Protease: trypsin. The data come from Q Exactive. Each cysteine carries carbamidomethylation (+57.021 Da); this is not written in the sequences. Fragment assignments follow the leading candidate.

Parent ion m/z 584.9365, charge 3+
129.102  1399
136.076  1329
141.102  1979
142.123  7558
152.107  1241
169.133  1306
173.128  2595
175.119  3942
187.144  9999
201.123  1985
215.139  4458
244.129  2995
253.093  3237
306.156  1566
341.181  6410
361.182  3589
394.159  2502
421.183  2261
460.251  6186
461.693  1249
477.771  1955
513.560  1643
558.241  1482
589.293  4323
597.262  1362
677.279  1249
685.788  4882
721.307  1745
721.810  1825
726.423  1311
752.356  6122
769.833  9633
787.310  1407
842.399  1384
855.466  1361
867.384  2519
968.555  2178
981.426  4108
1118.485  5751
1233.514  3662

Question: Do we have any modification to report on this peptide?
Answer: No, none.

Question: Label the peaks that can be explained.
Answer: y1 +R at 175.119 | y3 +GE at 361.182 | y4 +V at 460.251 | y5 +E at 589.293 | y6 +Y at 752.356 | y7 +D at 867.384 | y8 +N at 981.426 | y9 +H at 1118.485 | y10 +D at 1233.514 | y11²⁺ +H at 685.788 | y12²⁺ +A at 721.307 | y13²⁺ +P at 769.833 | y13³⁺ at 513.560 | b2 +IT at 215.139 | y11-NH3²⁺ at 677.279 | a2 at 187.144 | int HD at 253.093 | int PAH at 306.156 | int PAHD at 421.183 | int PAHDH at 558.241 | imm(Y) at 136.076 | y12²⁺ isotope at 721.810

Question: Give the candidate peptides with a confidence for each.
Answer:
1. ITPAHDHNDYEVGER 99%